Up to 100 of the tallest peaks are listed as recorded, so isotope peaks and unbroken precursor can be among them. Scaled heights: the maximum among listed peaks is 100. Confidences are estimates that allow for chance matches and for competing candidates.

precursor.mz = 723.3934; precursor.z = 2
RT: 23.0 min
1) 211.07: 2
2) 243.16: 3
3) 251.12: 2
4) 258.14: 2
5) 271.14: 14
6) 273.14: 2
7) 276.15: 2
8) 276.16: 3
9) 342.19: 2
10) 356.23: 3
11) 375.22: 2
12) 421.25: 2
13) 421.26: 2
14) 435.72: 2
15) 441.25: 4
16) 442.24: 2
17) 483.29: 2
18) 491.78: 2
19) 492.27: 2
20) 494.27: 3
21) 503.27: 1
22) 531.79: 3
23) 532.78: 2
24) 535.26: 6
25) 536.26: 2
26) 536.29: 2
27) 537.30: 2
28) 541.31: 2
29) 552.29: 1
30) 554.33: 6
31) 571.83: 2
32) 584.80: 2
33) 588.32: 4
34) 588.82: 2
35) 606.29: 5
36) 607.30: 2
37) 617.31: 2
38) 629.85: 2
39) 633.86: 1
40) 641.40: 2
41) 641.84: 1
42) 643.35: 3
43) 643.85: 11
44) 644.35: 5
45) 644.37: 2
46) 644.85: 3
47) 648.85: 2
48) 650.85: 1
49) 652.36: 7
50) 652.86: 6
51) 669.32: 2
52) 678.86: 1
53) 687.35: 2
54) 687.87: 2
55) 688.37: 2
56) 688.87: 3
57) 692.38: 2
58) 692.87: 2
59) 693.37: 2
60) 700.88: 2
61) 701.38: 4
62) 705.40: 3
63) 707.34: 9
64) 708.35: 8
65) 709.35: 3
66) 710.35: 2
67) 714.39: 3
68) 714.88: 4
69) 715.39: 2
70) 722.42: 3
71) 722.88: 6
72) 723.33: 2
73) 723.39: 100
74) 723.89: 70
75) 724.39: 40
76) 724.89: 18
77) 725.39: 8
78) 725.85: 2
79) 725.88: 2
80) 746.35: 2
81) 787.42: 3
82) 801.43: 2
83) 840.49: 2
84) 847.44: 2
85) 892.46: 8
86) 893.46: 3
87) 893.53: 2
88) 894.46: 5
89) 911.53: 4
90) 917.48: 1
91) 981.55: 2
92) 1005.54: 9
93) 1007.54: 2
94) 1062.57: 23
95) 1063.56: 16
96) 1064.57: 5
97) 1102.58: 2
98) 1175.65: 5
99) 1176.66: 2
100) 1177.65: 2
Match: AAQLGLK[Carbamidomethyl]TAC[Carbamidomethyl]VEK (0.75)
Peak labels:
276.16 → y2
375.22 → y3
535.26 → y4
606.29 → y5
707.34 → y6
892.46 → y7
1005.54 → y8
503.27 → y8(2+)
1062.57 → y9
531.79 → y9(2+)
1175.65 → y10
588.32 → y10(2+)
652.36 → y11(2+)
687.87 → y12(2+)
271.14 → b3
441.25 → b5
554.33 → b6
840.49 → b8
911.53 → b9
536.29 → b10(2+)
258.14 → y2-H2O
494.27 → y8-H2O(2+)
643.35 → y11-H2O(2+)
643.85 → y11-NH3(2+)
678.86 → y12-H2O(2+)
537.30 → b6-NH3
893.53 → b9-H2O
641.84 → b12-NH3(2+)
714.39 → parent-H2O(2+)
714.88 → parent-NH3(2+)
723.39 → parent(2+)
356.23 → int. GLK[Carbamidomethyl]
588.82 → y10(2+)+i
644.35 → y11-NH3(2+)+i
644.85 → y11-NH3(2+)+2i
652.86 → y11(2+)+i
688.37 → y12(2+)+i
688.87 → y12(2+)+2i
708.35 → y6+i
709.35 → y6+2i
710.35 → y6+3i
715.39 → parent-NH3(2+)+i
723.89 → parent(2+)+i
724.39 → parent(2+)+2i
724.89 → parent(2+)+3i
893.46 → y7+i

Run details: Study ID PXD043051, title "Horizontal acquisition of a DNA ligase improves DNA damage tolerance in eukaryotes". Sample species: Adineta vaga. Sample details: material: whole animal soluble protein extract. The peptides come from proteins digested with trypsin. Acquisition was done on timsTOF Pro.